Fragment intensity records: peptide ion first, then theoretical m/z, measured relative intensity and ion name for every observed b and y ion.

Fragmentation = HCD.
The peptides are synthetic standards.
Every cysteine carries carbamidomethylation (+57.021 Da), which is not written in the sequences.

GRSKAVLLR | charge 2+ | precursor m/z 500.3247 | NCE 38
'175.119': 100 y1
'214.130': 11 b2
'288.203': 13 y2
'356.727': 9 b7++
'401.287': 9 y3
'429.257': 6 b4
'571.393': 36 y5
'599.362': 22 b6
'699.488': 13 y6
'712.446': 32 b7
'786.520': 38 y7
'825.531': 20 b8

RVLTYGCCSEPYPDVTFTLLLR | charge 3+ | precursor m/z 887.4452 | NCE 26
'175.119': 4 y1
'288.203': 4 y2
'345.700': 2 b6++
'369.261': 11 b3
'401.287': 3 y3
'425.716': 3 b7++
'470.309': 8 b4
'505.731': 2 b8++
'514.371': 4 y4
'549.247': 2 b9++
'587.845': 60 y10++
'613.768': 4 b10++
'615.419': 7 y5
'633.372': 12 b5
'662.295': 10 b11++
'669.377': 4 y11++
'690.393': 5 b6
'717.903': 26 y12++
'743.826': 3 b12++
'762.487': 12 y6
'792.353': 2 b13++
'850.424': 10 b7
'863.535': 25 y7
'962.603': 11 y8
'1010.455': 9 b8
'1077.630': 9 y9
'1097.487': 8 b9
'1146.537': 3 y19++
'1174.683': 100 y10
'1226.529': 76 b10
'1337.746': 7 y11
'1434.799': 45 y12
'1486.645': 27 b12
'1650.874': 2 y14

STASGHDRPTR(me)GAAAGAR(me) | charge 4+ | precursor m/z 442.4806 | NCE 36
'189.087': 9 b2
'189.135': 10 y1
'317.193': 3 y3
'371.220': 29 y11+++
'388.230': 5 y4
'409.562': 2 y12+++
'455.248': 4 y13+++
'459.267': 6 y5
'474.255': 13 y14+++
'478.275': 17 y10++
'503.266': 57 y15+++
'526.945': 100 y16+++
'530.305': 4 y6
'556.326': 5 y11++
'560.628': 15 y17+++
'587.326': 12 y7

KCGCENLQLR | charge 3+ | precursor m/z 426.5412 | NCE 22
'175.119': 17 y1
'208.634': 2 y3++
'253.596': 2 b4++
'265.176': 10 y4++
'288.203': 80 y2
'289.133': 10 b2
'318.117': 10 b5++
'322.198': 2 y5++
'346.154': 7 b3
'375.139': 18 b6++
'416.262': 100 y3
'431.681': 37 b7++
'506.185': 29 b4
'529.346': 42 y4
'575.261': 1 y9++
'635.228': 19 b5
'643.389': 16 y5
'749.271': 31 b6
'772.431': 1 y6
'862.355': 6 b7

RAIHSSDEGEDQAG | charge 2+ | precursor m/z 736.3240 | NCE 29
'147.076': 2 y2
'275.135': 4 y3
'390.162': 4 y4
'448.715': 3 b8++
'477.225': 4 b9++
'541.747': 16 b10++
'565.320': 28 b5
'599.260': 65 b11++
'652.353': 5 b6
'663.289': 100 b12++
'698.808': 56 b13++
'705.269': 2 y7
'767.379': 11 b7
'896.422': 12 b8
'907.328': 3 y9
'953.444': 5 b9
'1082.486': 18 b10
'1197.513': 22 b11
'1325.572': 3 b12

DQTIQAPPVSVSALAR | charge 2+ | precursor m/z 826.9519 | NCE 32
'175.119': 4 y1
'244.093': 25 b2
'246.156': 1 y2
'345.140': 23 b3
'450.269': 2 y9++
'458.225': 4 b4
'498.795': 22 y10++
'517.309': 3 y5
'586.283': 2 b5
'616.378': 1 y6
'657.320': 6 b6
'703.410': 7 y7
'899.531': 7 y9
'996.584': 100 y10
'1067.621': 29 y11
'1195.679': 28 y12
'1308.763': 3 y13

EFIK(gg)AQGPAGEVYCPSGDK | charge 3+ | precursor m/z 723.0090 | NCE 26
'147.113': 5 y1
'277.118': 30 b2
'319.161': 4 y3
'332.142': 3 y6++
'390.202': 4 b3
'406.193': 3 y4
'413.674': 9 y7++
'463.208': 6 y8++
'503.246': 54 y5
'621.809': 6 b11++
'632.340': 5 b4
'640.285': 32 y12++
'663.277': 41 y6
'668.796': 35 y13++
'671.344': 3 b12++
'703.377': 6 b5
'732.825': 9 y14++
'768.343': 12 y15++
'826.340': 100 y7
'831.436': 7 b6
'832.891': 2 b14++
'881.417': 3 b15++
'888.457': 8 b7
'889.412': 48 y16++
'925.408': 46 y8
'945.954': 35 y17++
'1019.489': 2 y18++
'1054.451': 15 y9
'1056.547': 2 b9
'1111.472': 45 y10
'1182.510': 14 y11
'1242.611': 5 b11
'1279.562': 7 y12
'1336.584': 11 y13
'1341.680': 2 b12
'1535.679': 4 y15